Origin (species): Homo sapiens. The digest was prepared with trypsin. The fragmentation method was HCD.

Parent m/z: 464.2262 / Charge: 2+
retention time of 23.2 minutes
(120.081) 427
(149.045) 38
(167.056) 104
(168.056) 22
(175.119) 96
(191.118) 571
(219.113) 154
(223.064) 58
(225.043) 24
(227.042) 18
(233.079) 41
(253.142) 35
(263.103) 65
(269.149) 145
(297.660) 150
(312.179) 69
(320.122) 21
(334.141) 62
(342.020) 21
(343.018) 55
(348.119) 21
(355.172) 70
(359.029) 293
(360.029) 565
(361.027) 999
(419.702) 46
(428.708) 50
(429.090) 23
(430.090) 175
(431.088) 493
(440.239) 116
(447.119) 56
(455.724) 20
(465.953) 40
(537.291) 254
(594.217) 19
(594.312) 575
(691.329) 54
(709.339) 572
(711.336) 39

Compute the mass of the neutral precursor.
Subtract 1.00728 from the m/z and multiply the result by 2: 926.438 Da.

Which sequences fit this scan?
1) AFDGPGAHR - almost certain

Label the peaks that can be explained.
594.312: y6
709.339: y7
191.118: a2
120.081: imm F
537.291: y5
219.113: b2
297.660: y6++
269.149: y5++
440.239: y4
175.119: y1
355.172: y7++
312.179: y2
263.103: int FD
334.141: b3
691.329: y7-H2O
428.708: y8++
419.702: y8-H2O++
320.122: int FDG

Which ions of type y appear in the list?
y1, y2, y4, y5, y6, y7 and y8.

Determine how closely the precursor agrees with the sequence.
The calculated value is m/z 464.2252, and the resulting error is +2.1 ppm.

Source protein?
Gastrin/cholecystokinin type B receptor (CCKBR, P32239), residues 357 to 365.

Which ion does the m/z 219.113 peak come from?
The annotation at m/z 219.113 is b2, which stands for the first 2 residues (AF), charge 1+.